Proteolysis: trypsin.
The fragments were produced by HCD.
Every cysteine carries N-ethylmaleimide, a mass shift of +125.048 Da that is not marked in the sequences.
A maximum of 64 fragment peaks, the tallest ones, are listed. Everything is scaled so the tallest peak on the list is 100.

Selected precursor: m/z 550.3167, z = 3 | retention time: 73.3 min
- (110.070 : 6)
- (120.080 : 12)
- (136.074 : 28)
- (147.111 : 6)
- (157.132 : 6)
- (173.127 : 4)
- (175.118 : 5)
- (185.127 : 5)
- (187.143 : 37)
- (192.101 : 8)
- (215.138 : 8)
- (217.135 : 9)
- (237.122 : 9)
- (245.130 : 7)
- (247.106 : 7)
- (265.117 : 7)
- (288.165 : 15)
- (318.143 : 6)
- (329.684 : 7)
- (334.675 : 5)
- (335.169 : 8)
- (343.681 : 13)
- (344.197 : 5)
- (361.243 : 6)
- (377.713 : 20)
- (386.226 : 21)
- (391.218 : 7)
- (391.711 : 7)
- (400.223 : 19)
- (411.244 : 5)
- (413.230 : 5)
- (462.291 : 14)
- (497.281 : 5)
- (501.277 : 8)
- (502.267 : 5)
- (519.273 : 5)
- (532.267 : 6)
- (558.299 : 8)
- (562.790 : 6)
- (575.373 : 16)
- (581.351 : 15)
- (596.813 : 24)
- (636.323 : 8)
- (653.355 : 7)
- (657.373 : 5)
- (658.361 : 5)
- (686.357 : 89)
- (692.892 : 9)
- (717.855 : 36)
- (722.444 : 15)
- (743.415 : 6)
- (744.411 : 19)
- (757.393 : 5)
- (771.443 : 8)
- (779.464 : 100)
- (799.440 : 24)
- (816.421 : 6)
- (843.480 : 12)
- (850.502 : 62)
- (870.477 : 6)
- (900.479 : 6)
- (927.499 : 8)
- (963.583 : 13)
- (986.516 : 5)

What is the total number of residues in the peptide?
Residue count: 16.

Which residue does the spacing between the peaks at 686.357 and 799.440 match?
A residue mass of 113.084, that of leucine or isoleucine (L/I), matches the observed gap of 113.083.

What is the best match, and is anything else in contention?
SGRTVGQLAGFLTTLK
Estimated confidence: high
Other contenders: none close

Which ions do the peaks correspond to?
779.464  y7
686.357  b7
850.502  y8
187.143  LT-CO internal
799.440  b8
400.223  b8^2
575.373  y5
722.444  y6
462.291  y4
963.583  y9
343.681  b7^2
120.080  imm F
771.443  a8
335.169  b7-NH3^2
927.499  b10
558.299  b6
501.277  b5
215.138  LT internal
391.711  b8-NH3^2
391.218  b8-H2O^2
361.243  y3
870.477  b9
147.111  y1
157.132  LA-CO internal
185.127  LA internal
658.361  a7
334.675  b7-H2O^2

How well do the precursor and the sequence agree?
-1.5 ppm, based on a calculated m/z of 550.3175.

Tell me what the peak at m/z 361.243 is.
m/z 361.243 = y3; the last 3 residues (TLK), charge 1+.

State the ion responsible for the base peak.
m/z 779.464 corresponds to y7, i.e. the last 7 residues (GFLTTLK), charge 1+.